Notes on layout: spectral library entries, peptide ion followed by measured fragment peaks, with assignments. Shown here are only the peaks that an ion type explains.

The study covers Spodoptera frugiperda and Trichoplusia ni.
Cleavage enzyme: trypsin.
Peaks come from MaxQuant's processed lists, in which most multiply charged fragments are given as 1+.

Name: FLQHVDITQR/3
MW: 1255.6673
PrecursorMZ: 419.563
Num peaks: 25
110.07 21 immonium H
120.08 100 immonium F
158.09 2 y1-NH3
175.12 14 y1
197.13 4 int IT-H2O
209.14 5 int HV-CO
215.14 2 int IT
230.11 2 int TQ
233.16 13 a2
237.13 3 int HV
242.15 1 int LQ
286.15 3 y2-NH3
303.18 3 y2
352.16 3 int HVD
365.19 1 int QHV
379.21 4 int LQH
387.20 2 y3-NH3
389.22 2 b3
404.22 11 y3
517.31 16 y4
615.31 2 y5-NH3
632.34 27 y5
731.40 24 y6
868.46 24 y7
978.51 14 y8-H2O
Est. probability: 99%

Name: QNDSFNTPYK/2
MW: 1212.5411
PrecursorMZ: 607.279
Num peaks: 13
120.08 52 immonium F
129.10 67 y1-H2O
130.09 43 y1-NH3
136.08 44 immonium Y
147.11 72 y1
226.08 40 b2-NH3
310.18 30 y2
407.23 100 y3
508.28 21 y4
622.32 16 y5
769.39 21 y6
856.42 18 y7
971.45 17 y8
Est. probability: 99%

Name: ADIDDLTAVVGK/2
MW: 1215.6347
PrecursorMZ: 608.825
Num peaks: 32
129.10 35 y1-H2O
130.09 14 y1-NH3
147.11 27 y1
159.08 35 a2
171.11 8 int AV
173.09 11 int TA
186.12 18 y2-H2O
187.07 55 b2
187.11 6 y2-NH3
187.14 6 int LT-CO
197.13 14 int LT-H2O
201.12 73 int DI-CO
204.13 89 y2
215.14 15 int LT
229.12 41 int DI
272.16 29 a3
300.16 11 b3
303.20 100 y3
312.16 9 int DLT-H2O
330.17 8 int DLT
344.15 44 int DID
371.23 7 int TAVV
401.21 15 int DLTA
402.27 36 y4
415.18 10 b4
445.19 11 int DDLT
473.31 28 y5
574.36 48 y6
687.44 24 y7
802.47 35 y8
917.49 70 y9
1030.58 8 y10
Est. probability: 99%

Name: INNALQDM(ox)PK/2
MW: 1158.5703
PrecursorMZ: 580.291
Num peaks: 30
129.10 47 y1-H2O
130.09 31 y1-NH3
147.11 51 y1
200.14 19 a2
211.11 39 b2-NH3
226.15 26 y2-H2O
228.13 100 b2
244.17 84 y2
299.17 16 int NAL
300.13 58 int NNA
313.19 16 int ALQ
325.15 33 b3-NH3
327.20 38 y3-CH4SO
342.18 37 b3
357.18 19 int LQD
391.20 38 y3
396.19 18 b4-NH3
413.21 18 b4
506.23 34 y4
570.29 30 y5-CH4SO
617.26 29 y5-NH3
634.29 49 y5
683.37 76 y6-CH4SO
747.37 62 y6
754.41 40 y7-CH4SO
818.41 32 y7
868.45 58 y8-CH4SO
932.45 32 y8
982.49 31 y9-CH4SO
1046.49 16 y9
Est. probability: 99%

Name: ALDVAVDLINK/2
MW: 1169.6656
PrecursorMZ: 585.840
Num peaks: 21
129.10 29 y1-H2O
130.09 11 y1-NH3
147.11 18 y1
157.13 100 a2
185.13 46 b2
244.13 8 y2-NH3
261.16 41 y2
286.14 51 int DVA
300.16 66 b3
328.19 19 int LDV
342.20 6 int DLI
371.23 17 a4
374.24 14 y3
385.21 8 int DVAV
399.22 26 b4
487.33 13 y4
602.35 13 y5
701.42 13 y6
772.46 26 y7
871.52 7 y8
986.55 14 y9
Est. probability: 99%